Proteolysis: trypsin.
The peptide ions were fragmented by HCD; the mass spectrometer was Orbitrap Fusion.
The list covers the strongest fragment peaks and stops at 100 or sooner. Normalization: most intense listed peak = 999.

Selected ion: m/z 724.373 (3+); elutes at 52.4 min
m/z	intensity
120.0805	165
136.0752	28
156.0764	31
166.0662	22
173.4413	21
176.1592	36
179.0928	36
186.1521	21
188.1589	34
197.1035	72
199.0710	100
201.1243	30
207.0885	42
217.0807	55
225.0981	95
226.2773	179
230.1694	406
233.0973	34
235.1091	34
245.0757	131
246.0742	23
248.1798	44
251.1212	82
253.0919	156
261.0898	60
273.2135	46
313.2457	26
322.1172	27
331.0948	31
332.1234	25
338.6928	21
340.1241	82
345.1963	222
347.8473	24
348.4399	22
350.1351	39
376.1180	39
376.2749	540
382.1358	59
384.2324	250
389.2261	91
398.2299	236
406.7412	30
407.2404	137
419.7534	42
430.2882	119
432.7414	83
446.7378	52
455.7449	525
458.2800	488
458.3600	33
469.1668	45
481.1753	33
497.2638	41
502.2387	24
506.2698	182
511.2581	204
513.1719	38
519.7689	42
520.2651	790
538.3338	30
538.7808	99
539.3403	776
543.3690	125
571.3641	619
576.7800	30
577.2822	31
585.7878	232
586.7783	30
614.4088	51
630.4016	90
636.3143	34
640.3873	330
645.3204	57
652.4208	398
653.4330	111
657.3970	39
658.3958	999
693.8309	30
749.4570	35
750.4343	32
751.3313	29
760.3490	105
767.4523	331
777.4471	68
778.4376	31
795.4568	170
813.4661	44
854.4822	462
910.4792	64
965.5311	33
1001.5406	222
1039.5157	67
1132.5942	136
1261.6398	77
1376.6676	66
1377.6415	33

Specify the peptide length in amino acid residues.
Its length is 14 residues.

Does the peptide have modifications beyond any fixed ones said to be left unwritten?
Yes, modified as follows: a TMT 6/10/11-plex tag on the N-terminus and a TMT 6/10/11-plex tag on K14.

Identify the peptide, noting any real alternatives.
[TMT6plex]-DLISHDEMFSDIYK[TMT6plex]
Certainty: 99%

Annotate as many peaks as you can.
F immonium at 120.0805, Y immonium at 136.0752, int. SH-CO at 197.1035, int. IS at 201.1243, int. SH-H2O at 207.0885, int. DE-CO at 217.0807, int. SH at 225.0981, whole tag at 230.1694, int. EM-CO at 233.0973, int. FS at 235.1091, int. DE at 245.0757, int. HD at 253.0919, int. EM at 261.0898, int. FSD-H2O at 332.1234, int. SHD at 340.1241, b1+ at 345.1963, int. FSD at 350.1351, int. DEM at 376.1180, y1+ at 376.2749, int. HDE at 382.1358, y4++ at 384.2324, b5-H2O++ at 389.2261, b5++ at 398.2299, a2+ at 430.2882, b6-H2O++ at 446.7378, b6++ at 455.7449, b2+ at 458.2800, int. SHDE at 469.1668, int. MFSD at 481.1753, b7-H2O++ at 511.2581, int. HDEM at 513.1719, b7++ at 520.2651, y2+ at 539.3403, a3+ at 543.3690, b3+ at 571.3641, b8-H2O++ at 576.7800, b8-H2O++ isotope at 577.2822, b8++ at 585.7878, a4+ at 630.4016, b4-H2O+ at 640.3873, y3+ at 652.4208, b4+ at 658.3958, b10-H2O++ at 693.8309, y4-NH3+ at 750.4343, b11-H2O++ at 751.3313, b11++ at 760.3490, y4+ at 767.4523, b5-H2O+ at 777.4471, b5+ at 795.4568, y5+ at 854.4822, b6+ at 910.4792, y6+ at 1001.5406, b7+ at 1039.5157, y7+ at 1132.5942, y8+ at 1261.6398, y9+ at 1376.6676

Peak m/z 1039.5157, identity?
The peak at m/z 1039.5157 is b7+: the first 7 residues (DLISHDE), charge 1+.

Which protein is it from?
Translationally-controlled tumor protein (TPT1, P13693), residues 6 to 19.

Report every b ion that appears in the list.
b1, b2, b3, b4, b5, b6, b7, b8 and b11.